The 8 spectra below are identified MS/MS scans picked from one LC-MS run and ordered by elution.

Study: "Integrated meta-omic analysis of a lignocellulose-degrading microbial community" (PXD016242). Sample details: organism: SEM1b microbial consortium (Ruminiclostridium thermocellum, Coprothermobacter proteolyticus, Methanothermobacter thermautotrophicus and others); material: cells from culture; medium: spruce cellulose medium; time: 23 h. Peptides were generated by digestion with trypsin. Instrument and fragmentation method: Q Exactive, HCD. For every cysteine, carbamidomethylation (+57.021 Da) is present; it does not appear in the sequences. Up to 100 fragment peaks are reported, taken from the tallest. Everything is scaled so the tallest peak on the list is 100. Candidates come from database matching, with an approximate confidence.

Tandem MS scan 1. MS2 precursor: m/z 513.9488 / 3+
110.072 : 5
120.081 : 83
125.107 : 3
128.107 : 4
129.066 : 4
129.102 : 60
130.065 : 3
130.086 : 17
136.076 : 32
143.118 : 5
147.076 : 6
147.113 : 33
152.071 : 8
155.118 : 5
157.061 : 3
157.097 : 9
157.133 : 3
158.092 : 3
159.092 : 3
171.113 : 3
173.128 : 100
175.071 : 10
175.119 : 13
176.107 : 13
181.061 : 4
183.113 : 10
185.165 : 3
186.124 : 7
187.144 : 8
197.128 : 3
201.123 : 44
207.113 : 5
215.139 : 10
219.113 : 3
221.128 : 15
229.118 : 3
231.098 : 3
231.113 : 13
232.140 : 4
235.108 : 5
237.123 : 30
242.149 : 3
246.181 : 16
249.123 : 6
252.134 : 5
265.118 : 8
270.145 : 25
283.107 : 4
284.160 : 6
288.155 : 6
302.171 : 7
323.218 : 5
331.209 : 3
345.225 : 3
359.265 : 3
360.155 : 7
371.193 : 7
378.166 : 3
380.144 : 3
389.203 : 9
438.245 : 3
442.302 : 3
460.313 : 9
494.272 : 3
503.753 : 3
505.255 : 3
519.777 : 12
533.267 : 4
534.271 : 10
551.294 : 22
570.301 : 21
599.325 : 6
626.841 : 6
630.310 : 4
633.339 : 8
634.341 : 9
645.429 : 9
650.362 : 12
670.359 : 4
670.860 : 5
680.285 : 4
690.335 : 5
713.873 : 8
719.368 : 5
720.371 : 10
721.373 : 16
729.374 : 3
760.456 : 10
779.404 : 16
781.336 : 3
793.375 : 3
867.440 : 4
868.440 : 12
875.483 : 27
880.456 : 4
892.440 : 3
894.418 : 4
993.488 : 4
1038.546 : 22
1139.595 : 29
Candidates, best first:
* ISSITYDDGKTIVK - 99%
Theoretical neutral mass: 1538.8192 Da
Error: +3.5 ppm
Bonds covered: 12 of 13
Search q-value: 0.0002
Neutral mass: 1538.825 Da
Annotated peaks: a2+ = 173.128 | y1-H2O+ = 129.102 | b2+ = 201.123 | y1+ = 147.113 | Imm-Y = 136.076 | TY-CO internal = 237.123 | y10+ = 1139.595 | y8+ = 875.483 | b3-H2O+ = 270.145 | y9+ = 1038.546 | y10++ = 570.301 | y1-NH3+ = 130.086 | y2+ = 246.181 | y9++ = 519.777 | IT internal = 215.139 | b2-H2O+ = 183.113 | y7+ = 760.456 | SS internal = 175.071 | y6+ = 645.429 | SSIT internal = 389.203 | y4+ = 460.313 | IT-CO internal = 187.144 | TY internal = 265.118 | y13++ = 713.873 | GK internal = 186.124 | SIT internal = 302.171 | SS-CO internal = 147.076 | b3+ = 288.155 | SIT-H2O internal = 284.160 | y11++ = 626.841 | y12++ 13C = 670.860 | y6++ = 323.218 | y12++ = 670.359 | TYD internal = 380.144 | IT-H2O internal = 197.128 | y8++ = 438.245 | y4-H2O+ = 442.302 | y3+ = 359.265 | SS-H2O internal = 157.061

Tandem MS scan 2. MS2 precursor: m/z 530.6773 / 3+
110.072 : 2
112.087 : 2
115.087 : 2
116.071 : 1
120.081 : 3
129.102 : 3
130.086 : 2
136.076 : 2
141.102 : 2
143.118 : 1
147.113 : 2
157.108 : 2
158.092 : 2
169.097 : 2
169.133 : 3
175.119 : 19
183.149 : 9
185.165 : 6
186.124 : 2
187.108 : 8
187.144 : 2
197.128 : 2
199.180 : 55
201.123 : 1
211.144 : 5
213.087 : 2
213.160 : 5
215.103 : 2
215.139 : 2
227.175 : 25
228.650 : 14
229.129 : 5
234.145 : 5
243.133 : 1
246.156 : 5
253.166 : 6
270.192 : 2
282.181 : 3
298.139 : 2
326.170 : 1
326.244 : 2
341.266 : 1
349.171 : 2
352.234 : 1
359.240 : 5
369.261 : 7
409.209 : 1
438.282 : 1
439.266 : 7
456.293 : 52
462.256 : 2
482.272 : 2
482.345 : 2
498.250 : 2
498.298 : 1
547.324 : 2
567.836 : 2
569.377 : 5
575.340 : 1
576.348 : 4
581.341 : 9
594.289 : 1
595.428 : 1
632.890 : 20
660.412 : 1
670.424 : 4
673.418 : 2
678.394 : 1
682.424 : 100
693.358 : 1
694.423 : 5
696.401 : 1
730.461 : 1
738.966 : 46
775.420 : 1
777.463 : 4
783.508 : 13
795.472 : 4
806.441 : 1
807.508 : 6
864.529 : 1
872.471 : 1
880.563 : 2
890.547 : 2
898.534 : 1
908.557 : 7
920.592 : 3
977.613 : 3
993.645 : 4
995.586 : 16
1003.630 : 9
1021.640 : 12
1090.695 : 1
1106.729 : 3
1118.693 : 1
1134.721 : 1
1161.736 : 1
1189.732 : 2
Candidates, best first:
* ILVLRPDLTIPIAR - 99%
Theoretical neutral mass: 1589.0028 Da
Error: +4.5 ppm
Bonds covered: 13 of 13
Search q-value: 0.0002
Neutral mass: 1589.010 Da
Annotated peaks: y12++ = 682.424 | a2+ = 199.180 | y4+ = 456.293 | y13++ = 738.966 | b2+ = 227.175 | y11++ = 632.890 | y1+ = 175.119 | y9+ = 995.586 | y4++ = 228.650 | y7+ = 783.508 | b9+ = 1021.640 | b9-H2O+ = 1003.630 | IP-CO internal = 183.149 | y4-NH3+ = 439.266 | VLR internal = 369.261 | LV-CO internal = 185.165 | b7+ = 807.508 | y5+ = 569.377 | y3+ = 359.240 | y2-NH3+ = 229.129 | y2+ = 246.156 | IP internal = 211.144 | LV internal = 213.160 | y6+ = 670.424 | a9+ = 993.645 | y10++ = 576.348 | b8+ = 920.592 | a10+ = 1106.729 | PIA internal = 282.181 | y10-NH3++ = 567.836 | LT-H2O internal = 197.128 | y1-NH3+ = 158.092 | Imm-R-NH3 = 112.087 | b3+ = 326.244 | LT-CO internal = 187.144 | LR internal = 270.192 | LRPD internal = 482.272 | LVLR internal = 482.345 | y1-H2O+ = 157.108 | PD internal = 213.087 | y12-H2O++ = 673.418 | LT internal = 215.139 | b5+ = 595.428 | y8+ = 898.534 | y4-H2O+ = 438.282 | y9++ = 498.298 | PDL internal = 326.170 | b10+ = 1134.721
Likely co-fragmented peptide: DVIEHVIKPVIPAELLDSK/4 at m/z 529.56, with y1+ = 147.113 | b2+ = 215.103 | y2+ = 234.145 | y3+ = 349.171 | y4+ = 462.256 | y5+ = 575.340 | b5+ = 594.289 | b6+ = 693.358 | y7+ = 775.420 | b7+ = 806.441 | y8+ = 872.471

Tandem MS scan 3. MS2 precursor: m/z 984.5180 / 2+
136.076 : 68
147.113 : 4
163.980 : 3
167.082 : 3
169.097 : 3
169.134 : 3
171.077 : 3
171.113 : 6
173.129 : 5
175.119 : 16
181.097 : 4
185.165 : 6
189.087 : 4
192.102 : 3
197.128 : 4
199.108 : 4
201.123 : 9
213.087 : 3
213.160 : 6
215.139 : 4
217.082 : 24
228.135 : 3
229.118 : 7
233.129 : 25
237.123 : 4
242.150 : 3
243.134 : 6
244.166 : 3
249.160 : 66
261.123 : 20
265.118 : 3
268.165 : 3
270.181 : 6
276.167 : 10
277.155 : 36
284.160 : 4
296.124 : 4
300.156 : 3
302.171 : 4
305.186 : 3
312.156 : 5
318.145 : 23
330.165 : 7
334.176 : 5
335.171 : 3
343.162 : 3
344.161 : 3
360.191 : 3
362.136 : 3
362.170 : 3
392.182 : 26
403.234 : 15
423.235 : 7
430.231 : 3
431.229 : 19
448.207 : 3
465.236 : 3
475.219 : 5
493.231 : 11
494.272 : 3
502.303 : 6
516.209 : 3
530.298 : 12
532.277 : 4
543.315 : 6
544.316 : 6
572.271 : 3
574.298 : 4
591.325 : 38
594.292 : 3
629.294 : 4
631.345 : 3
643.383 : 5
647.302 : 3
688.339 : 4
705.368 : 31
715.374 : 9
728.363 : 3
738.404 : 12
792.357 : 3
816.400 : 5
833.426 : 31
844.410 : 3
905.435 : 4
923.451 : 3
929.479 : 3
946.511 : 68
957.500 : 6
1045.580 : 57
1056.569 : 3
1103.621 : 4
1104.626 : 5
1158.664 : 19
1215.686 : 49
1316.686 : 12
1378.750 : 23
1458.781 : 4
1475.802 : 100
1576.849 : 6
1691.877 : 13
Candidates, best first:
* YLDTPYGLVLQNPAFTR - 99%
Theoretical neutral mass: 1967.0153 Da
Error: +3.1 ppm
Bonds covered: 15 of 16
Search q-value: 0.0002
Neutral mass: 1967.021 Da
Annotated peaks: y13+ = 1475.802 | y8+ = 946.511 | Imm-Y = 136.076 | a2+ = 249.160 | y9+ = 1045.580 | y11+ = 1215.686 | y5+ = 591.325 | b2+ = 277.155 | y7+ = 833.426 | y6+ = 705.368 | b3+ = 392.182 | PY-CO internal = 233.129 | DT internal = 217.082 | PYG internal = 318.145 | y12+ = 1378.750 | PY internal = 261.123 | PYGL internal = 431.229 | y10+ = 1158.664 | y1+ = 175.119 | y15+ = 1691.877 | PYGLV internal = 530.298 | y13++ = 738.404 | b4+ = 493.231 | y2+ = 276.167 | LD-CO internal = 201.123 | LD internal = 229.118 | y3+ = 423.235 | LDT internal = 330.165 | y14+ = 1576.849 | LV-CO internal = 185.165 | LV internal = 213.160 | GL internal = 171.113 | GLV internal = 270.181 | y7-NH3+ = 816.400 | LDT-H2O internal = 312.156 | PYGLVL internal = 643.383 | b4-H2O+ = 475.219 | YGL internal = 334.176 | y5-NH3+ = 574.298 | y6-NH3+ = 688.339 | TP internal = 199.108 | DT-CO internal = 189.087 | y13-NH3+ = 1458.781 | TP-H2O internal = 181.097 | b8-H2O+ = 905.435 | b8+ = 923.451 | y8-NH3+ = 929.479 | a4+ = 465.236 | TPY-H2O internal = 344.161 | LQ internal = 242.150 | PA internal = 169.097 | b7-H2O+ = 792.357 | TPY internal = 362.170 | y4+ = 494.272 | b5-H2O+ = 572.271

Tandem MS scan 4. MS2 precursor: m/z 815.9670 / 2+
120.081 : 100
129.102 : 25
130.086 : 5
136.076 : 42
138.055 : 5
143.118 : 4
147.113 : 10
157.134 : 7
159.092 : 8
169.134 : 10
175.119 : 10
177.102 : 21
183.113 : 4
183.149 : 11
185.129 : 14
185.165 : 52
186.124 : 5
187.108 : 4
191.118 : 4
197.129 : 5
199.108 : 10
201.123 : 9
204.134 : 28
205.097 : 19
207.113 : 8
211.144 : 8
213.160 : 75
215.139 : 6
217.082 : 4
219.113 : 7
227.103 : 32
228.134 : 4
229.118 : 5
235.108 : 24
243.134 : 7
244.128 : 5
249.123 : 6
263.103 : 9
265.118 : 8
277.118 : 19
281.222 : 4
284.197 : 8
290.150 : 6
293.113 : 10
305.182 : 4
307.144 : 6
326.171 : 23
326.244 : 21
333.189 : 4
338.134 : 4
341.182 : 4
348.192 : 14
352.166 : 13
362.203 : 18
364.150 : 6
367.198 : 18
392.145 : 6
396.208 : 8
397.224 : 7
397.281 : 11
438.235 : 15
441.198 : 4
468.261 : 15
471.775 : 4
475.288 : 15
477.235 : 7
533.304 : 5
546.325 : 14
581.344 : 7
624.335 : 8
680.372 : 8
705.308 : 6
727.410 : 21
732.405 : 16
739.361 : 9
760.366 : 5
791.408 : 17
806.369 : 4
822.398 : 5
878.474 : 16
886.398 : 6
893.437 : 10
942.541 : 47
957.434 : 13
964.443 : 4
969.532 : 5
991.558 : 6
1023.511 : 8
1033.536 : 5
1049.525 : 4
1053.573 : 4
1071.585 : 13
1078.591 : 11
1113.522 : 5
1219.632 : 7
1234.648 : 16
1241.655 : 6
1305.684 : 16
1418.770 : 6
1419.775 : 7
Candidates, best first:
* LVIAYEPIWAIGTGK - 99%
Theoretical neutral mass: 1629.9130 Da
Error: +3.9 ppm
Bonds covered: 12 of 14
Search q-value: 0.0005
Neutral mass: 1629.919 Da
Annotated peaks: b2+ = 213.160 | a2+ = 185.165 | y9+ = 942.541 | Imm-Y = 136.076 | y2+ = 204.134 | y1-H2O+ = 129.102 | b3+ = 326.244 | y4+ = 362.203 | y11+ = 1234.648 | y12+ = 1305.684 | y7+ = 732.405 | y5+ = 475.288 | PIWA internal = 468.261 | IAY internal = 348.192 | y6+ = 546.325 | y10+ = 1071.585 | b4+ = 397.281 | y1+ = 147.113 | Imm-W = 159.092 | VIA internal = 284.197 | IAYE internal = 477.235 | PIW internal = 397.224 | y13+ 13C = 1419.775 | PIWAI internal = 581.344 | y13+ = 1418.770 | AYE internal = 364.150 | y2-H2O+ = 186.124 | y1-NH3+ = 130.086 | y3+ = 305.182 | y9++ = 471.775 | y10-H2O+ = 1053.573 | y2-NH3+ = 187.108

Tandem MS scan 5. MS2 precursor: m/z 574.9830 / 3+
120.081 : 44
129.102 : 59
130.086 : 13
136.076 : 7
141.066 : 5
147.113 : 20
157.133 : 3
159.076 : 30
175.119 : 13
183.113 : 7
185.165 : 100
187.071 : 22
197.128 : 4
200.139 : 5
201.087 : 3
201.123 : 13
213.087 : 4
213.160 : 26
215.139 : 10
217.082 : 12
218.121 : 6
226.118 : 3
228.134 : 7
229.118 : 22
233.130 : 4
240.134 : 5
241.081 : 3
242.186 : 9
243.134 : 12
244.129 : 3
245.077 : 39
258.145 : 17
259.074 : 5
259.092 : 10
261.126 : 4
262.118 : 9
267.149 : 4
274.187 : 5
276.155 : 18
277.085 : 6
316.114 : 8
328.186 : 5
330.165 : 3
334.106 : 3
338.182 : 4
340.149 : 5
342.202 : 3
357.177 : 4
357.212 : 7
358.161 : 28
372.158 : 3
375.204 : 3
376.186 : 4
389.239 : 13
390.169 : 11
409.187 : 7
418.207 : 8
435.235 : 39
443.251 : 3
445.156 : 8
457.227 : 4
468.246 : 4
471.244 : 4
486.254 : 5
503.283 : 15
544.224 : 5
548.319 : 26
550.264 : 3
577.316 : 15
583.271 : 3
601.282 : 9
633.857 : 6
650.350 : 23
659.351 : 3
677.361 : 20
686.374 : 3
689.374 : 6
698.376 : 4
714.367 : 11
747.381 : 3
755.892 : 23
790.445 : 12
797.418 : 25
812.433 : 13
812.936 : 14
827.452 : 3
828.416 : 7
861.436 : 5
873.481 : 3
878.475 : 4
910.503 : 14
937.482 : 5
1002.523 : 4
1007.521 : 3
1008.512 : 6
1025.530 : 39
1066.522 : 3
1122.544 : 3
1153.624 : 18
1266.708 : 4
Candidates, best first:
* VLDEIKDIFFNLEK - 99%
Theoretical neutral mass: 1721.9240 Da
Error: +1.8 ppm
Bonds covered: 13 of 13
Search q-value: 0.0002
Neutral mass: 1721.927 Da
Annotated peaks: a2+ = 185.165 | y1-H2O+ = 129.102 | Imm-F = 120.081 | DE internal = 245.077 | y8+ = 1025.530 | LDE internal = 358.161 | b2+ = 213.160 | y6+ = 797.418 | y5+ = 650.350 | y12++ = 755.892 | LD internal = 229.118 | y1+ = 147.113 | y2+ = 276.155 | y9+ = 1153.624 | y2-H2O+ = 258.145 | y4+ = 503.283 | y9++ = 577.316 | y13++ 13C = 812.936 | y7+ = 910.503 | y13++ = 812.433 | y1-NH3+ = 130.086 | y3+ = 389.239 | LD-CO internal = 201.123 | EI internal = 243.134 | DE-CO internal = 217.082 | EI-CO internal = 215.139 | FN internal = 262.118 | IK internal = 242.186 | IKD internal = 357.212 | FFN internal = 409.187 | NL internal = 228.134 | y8-NH3+ = 1008.512 | y11-H2O++ = 689.374 | y10++ = 633.857 | NL-CO internal = 200.139 | y4-NH3+ = 486.254 | LDE-H2O internal = 340.149 | b3+ = 328.186 | DIF internal = 376.186 | NLE internal = 357.177 | b4+ = 457.227 | y10+ = 1266.708 | y11++ = 698.376 | LDEI internal = 471.244 | y8-H2O+ = 1007.521 | FNL internal = 375.204 | y12-NH3++ = 747.381 | KD internal = 244.129

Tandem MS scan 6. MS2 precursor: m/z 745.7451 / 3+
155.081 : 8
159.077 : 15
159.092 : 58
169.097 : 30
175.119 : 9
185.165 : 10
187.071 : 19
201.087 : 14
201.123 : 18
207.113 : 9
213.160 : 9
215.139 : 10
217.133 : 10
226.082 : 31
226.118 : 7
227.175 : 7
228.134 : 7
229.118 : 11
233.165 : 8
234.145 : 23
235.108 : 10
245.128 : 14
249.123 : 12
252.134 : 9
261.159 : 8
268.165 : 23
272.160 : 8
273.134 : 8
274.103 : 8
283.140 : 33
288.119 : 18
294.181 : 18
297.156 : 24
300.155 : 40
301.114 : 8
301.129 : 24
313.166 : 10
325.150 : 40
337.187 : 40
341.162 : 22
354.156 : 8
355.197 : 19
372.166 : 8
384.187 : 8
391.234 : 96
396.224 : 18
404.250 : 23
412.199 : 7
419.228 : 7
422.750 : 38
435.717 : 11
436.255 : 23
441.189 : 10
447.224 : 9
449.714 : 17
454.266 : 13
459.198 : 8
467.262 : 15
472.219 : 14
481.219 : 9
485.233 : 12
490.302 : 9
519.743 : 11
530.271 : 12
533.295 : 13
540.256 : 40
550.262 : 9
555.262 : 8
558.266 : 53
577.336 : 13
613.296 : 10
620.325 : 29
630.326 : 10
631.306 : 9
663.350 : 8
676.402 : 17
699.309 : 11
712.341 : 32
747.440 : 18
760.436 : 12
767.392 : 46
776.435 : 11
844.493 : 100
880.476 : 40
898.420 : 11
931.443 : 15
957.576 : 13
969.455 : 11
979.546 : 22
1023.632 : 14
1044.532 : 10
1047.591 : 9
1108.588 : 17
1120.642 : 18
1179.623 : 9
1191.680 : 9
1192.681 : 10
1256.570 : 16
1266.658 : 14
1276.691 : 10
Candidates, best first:
* ADLFTTPANLAYLPAVSVPFK - 99%
Theoretical neutral mass: 2234.1987 Da
Error: +6.6 ppm
Bonds covered: 14 of 20
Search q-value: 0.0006
Neutral mass: 2234.213 Da
Annotated peaks: y8+ = 844.493 | y3+ = 391.234 | b3+ = 300.155 | y8++ = 422.750 | PAN internal = 283.140 | PAV internal = 268.165 | PAVS internal = 355.197 | b2+ = 187.071 | y7+ = 747.440 | y10+ = 1120.642 | PANL internal = 396.224 | y2+ = 294.181 | y6+ = 676.402 | b9+ = 931.443 | a2+ = 159.077 | PANLA internal = 467.262 | y9+ = 957.576 | y5+ = 577.336 | PAVSV internal = 454.266 | b10+ = 1044.532 | y11+ 13C = 1192.681 | PANLAY internal = 630.326 | b4+ = 447.224 | y4+ = 490.302 | y11+ = 1191.680 | b6-H2O+ = 631.306 | a3+ = 272.160 | TPAN internal = 384.187 | a4+ = 419.228
Likely co-fragmented peptide: HYASVPGWASAEVIFSEGLSK/3 at m/z 745.71, with y2+ = 234.145 | b2+ = 301.129 | b3+ = 372.166 | y4+ = 404.250 | b4+ = 459.198 | y5+ = 533.295 | b5+ = 558.266 | y6+ = 620.325 | b7+ = 712.341 | y7+ = 767.392 | y8+ = 880.476 | b8+ = 898.420 | b9+ = 969.455 | y9+ = 979.546 | y10+ = 1108.588 | y11+ = 1179.623 | b12+ = 1256.570 | y12+ = 1266.658

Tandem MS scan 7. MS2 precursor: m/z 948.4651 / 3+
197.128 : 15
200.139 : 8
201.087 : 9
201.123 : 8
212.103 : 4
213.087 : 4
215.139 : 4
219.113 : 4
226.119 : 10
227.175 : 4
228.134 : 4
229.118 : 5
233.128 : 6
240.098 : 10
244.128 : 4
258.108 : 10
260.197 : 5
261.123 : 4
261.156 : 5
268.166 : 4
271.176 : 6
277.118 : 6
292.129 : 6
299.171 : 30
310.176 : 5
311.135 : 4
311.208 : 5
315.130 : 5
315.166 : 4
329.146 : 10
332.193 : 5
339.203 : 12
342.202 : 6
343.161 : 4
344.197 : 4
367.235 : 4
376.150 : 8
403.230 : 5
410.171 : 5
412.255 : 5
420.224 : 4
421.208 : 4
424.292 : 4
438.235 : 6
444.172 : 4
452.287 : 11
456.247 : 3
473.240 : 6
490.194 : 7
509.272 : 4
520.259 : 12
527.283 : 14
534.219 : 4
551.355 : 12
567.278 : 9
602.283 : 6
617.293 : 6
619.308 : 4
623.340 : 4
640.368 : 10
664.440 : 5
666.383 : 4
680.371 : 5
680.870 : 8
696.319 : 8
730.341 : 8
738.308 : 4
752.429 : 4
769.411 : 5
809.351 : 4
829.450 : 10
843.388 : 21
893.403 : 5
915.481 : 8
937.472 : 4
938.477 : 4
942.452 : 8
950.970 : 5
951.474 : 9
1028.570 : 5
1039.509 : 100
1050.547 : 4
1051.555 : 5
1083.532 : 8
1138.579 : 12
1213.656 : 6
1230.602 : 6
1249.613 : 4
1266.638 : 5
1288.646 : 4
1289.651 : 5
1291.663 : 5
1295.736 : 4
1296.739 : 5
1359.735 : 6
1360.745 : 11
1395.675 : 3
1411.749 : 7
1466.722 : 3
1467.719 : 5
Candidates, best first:
* ANILDIEAQDFFAEQVPVFEEQYK - 99%
Theoretical neutral mass: 2842.3701 Da
Error: +1.2 ppm
Bonds covered: 18 of 23
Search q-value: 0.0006
Neutral mass: 2842.373 Da
Annotated peaks: y8+ = 1039.509 | b3+ = 299.171 | y6+ = 843.388 | VP internal = 197.128 | b5+ = 527.283 | y8++ = 520.259 | y9+ = 1138.579 | EAQ internal = 329.146 | EQ internal = 258.108 | EQ-H2O internal = 240.098 | b6+ = 640.368 | y4+ = 567.278 | EA internal = 201.087 | b9-NH3+ = 951.474 | y5+ = 696.319 | y7+ = 942.452 | PVFEEQ internal = 730.341 | b10+ = 1083.532 | LD-CO internal = 201.123 | NI-CO internal = 200.139 | ILD internal = 342.202 | b11+ = 1230.602 | FE internal = 277.118 | QY internal = 292.129 | y3+ = 438.235 | PVFEE internal = 602.283 | PVFE internal = 473.240 | a3+ = 271.176 | b7+ = 769.411 | y2+ = 310.176 | b4+ = 412.255 | DFF internal = 410.171 | y10+ = 1266.638 | LD internal = 229.118 | y12+ 13C = 1467.719 | AQD internal = 315.130 | b6-NH3+ = 623.340 | NI internal = 228.134 | IL internal = 227.175 | PVF internal = 344.197 | y3-NH3+ = 421.208 | y10-NH3+ = 1249.613 | FA internal = 219.113 | b5-H2O+ = 509.272 | y3-H2O+ = 420.224 | FEEQ internal = 534.219 | EAQ-H2O internal = 311.135 | EAQD internal = 444.172 | NILD internal = 456.247 | y11+ = 1395.675 | y12+ = 1466.722

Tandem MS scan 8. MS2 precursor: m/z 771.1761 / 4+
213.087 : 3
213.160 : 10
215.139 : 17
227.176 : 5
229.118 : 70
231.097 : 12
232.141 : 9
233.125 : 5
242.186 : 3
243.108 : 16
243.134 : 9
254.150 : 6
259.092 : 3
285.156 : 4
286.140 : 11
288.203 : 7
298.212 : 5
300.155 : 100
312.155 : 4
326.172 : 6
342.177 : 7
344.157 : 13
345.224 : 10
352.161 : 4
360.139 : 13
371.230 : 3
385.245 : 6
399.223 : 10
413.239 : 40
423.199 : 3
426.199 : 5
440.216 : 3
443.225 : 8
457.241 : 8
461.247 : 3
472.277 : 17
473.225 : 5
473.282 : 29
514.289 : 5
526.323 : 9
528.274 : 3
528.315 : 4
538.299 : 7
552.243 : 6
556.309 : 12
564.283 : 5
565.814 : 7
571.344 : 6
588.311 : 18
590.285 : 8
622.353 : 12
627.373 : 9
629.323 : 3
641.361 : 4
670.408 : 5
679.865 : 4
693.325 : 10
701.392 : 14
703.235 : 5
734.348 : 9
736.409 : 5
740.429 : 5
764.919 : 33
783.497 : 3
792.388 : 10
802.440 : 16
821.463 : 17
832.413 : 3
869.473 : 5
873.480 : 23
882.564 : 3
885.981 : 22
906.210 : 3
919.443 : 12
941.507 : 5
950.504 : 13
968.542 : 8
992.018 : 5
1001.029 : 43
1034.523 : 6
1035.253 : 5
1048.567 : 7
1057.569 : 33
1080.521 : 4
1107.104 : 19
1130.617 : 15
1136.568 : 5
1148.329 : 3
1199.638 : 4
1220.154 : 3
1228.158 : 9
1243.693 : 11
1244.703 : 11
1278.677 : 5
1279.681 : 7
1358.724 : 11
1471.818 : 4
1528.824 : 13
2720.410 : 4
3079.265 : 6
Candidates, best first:
* DIAILTGGQVITEELGLDLKEATLDQLGR - 99%
Theoretical neutral mass: 3080.6605 Da
Error: +4.8 ppm
Bonds covered: 24 of 28
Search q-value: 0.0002
Neutral mass: 3080.675 Da
Annotated peaks: b3+ = 300.155 | b2+ = 229.118 | y18++ = 1001.029 | b4+ = 413.239 | y19++ = 1057.569 | y14++ = 764.919 | y4+ = 473.282 | y8+ = 873.480 | y16++ = 885.981 | y20++ = 1107.104 | y5+ = 588.311 | y15++ = 821.463 | LT internal = 215.139 | y7+ = 802.440 | GGQ internal = 243.108 | y10+ = 1130.617 | y6+ = 701.392 | TGGQ internal = 344.157 | y17++ = 950.504 | TEE internal = 360.139 | y14+ = 1528.824 | y11++ = 622.353 | TE internal = 231.097 | GLD internal = 286.140 | y11+ 13C = 1244.703 | y11+ = 1243.693 | y12+ = 1358.724 | LGLD internal = 399.223 | VI internal = 213.160 | y3+ = 345.224 | b6+ = 627.373 | y2+ = 232.141 | b5+ = 526.323 | EL internal = 243.134 | y23++ = 1228.158 | b10+ = 968.542 | y10++ = 565.814 | GGQV internal = 342.177 | y19-H2O++ = 1048.567 | a4+ = 385.245 | y18-H2O++ = 992.018 | y13++ = 736.409 | y24++ = 1278.677 | IAI internal = 298.212 | IL internal = 227.176 | ITEE internal = 473.225 | y17-H2O++ = 941.507 | b9+ = 869.473 | GQV internal = 285.156 | y12++ = 679.865 | b26-NH3+ = 2720.410 | y22++ = 1199.638 | y13+ = 1471.818 | EE internal = 259.092 | LKE internal = 371.230 | LK internal = 242.186 | TE-H2O internal = 213.087